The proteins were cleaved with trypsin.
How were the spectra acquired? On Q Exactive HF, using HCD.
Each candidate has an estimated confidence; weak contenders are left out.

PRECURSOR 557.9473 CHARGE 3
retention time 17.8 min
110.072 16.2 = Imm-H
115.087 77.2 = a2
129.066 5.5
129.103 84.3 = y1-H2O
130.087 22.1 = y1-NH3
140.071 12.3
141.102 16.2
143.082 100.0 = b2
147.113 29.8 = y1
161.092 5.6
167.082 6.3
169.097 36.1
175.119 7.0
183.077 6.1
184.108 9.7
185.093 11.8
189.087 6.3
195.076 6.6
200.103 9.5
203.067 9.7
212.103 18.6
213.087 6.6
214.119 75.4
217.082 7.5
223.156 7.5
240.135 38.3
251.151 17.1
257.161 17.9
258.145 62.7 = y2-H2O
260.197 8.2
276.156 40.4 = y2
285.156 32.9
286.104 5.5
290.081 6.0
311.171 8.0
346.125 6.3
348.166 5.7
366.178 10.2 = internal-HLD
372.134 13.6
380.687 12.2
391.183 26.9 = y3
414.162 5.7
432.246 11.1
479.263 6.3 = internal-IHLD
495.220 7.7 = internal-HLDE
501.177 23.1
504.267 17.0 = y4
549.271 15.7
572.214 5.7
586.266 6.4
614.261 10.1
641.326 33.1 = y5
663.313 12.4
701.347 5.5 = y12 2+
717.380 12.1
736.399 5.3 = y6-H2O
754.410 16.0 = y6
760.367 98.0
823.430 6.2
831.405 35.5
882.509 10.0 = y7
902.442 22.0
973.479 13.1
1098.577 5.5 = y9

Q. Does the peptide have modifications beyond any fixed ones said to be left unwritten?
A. No modification to report.

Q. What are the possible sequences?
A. AAQTSDSEKIHLDEK [very high, 99%]